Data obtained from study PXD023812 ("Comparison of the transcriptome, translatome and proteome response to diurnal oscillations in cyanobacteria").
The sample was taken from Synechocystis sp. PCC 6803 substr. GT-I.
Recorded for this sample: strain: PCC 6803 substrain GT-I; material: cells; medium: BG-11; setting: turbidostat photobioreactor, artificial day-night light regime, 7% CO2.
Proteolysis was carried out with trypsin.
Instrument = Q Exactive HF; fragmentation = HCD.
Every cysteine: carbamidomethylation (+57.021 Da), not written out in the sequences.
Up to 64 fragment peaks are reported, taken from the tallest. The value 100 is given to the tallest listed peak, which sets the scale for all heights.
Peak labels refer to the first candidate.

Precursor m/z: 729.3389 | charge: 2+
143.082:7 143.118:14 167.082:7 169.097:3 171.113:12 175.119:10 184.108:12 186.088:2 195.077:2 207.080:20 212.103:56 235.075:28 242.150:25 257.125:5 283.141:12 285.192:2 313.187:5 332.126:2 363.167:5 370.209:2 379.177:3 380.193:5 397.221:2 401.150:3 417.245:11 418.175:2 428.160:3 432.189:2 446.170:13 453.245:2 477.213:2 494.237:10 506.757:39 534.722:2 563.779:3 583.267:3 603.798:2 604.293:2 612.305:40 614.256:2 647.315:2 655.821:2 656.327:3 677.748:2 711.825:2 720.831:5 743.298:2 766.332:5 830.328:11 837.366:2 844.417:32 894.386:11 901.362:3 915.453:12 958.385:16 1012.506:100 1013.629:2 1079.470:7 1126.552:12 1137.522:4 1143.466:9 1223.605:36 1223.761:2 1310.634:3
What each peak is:
175.119,y(1) +R
417.245,y(3) +LE
844.417,y(7)
915.453,y(8) +A
1012.506,y(9) +P
506.757,y(9)^2
1126.552,y(10) +N
563.779,y(10)^2
1223.605,y(11) +P
612.305,y(11)^2
1310.634,y(12) +S
655.821,y(12)^2
235.075,b(2) +M[+15.9949]S
332.126,b(3) +P
446.170,b(4) +N
614.256,b(6) +PA
428.160,b(4)-18
207.080,a(2)
418.175,a(4)
720.831,precursor-17^2
169.097,internal PA
184.108,internal PN-28
186.088,internal AN
212.103,internal PN
283.141,internal NPA
380.193,internal PNPA
494.237,internal PNPAN
656.327,y(12)^2 13C
What it could be:
- M[+15.9949]SPNPANPTDLER (confidence 99%)
Formula: C59H96N18O23S; Theoretical neutral mass: 1456.6616 Da; Mass error: +1.1 ppm; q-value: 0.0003; Protein match: NAD(P)H-quinone oxidoreductase subunit K 1 (ndhK1, P19050); Protein positions: 1-13; Observed mass: 1456.663 Da; Order not shown by the fragments: N7-D10, L11-E12
Apparently also in the isolation window: GIAAGQGASCGFGM[+15.9949]R, charge 2, m/z 728.33; its peaks: b(2) 171.113, b(3) 242.150, b(4) 313.187, b(5) 370.209, y(3) 379.177, y(5) 583.267, y(6) 743.298, y(7) 830.328, y(8) 901.362, y(9) 958.385, y(11) 1143.466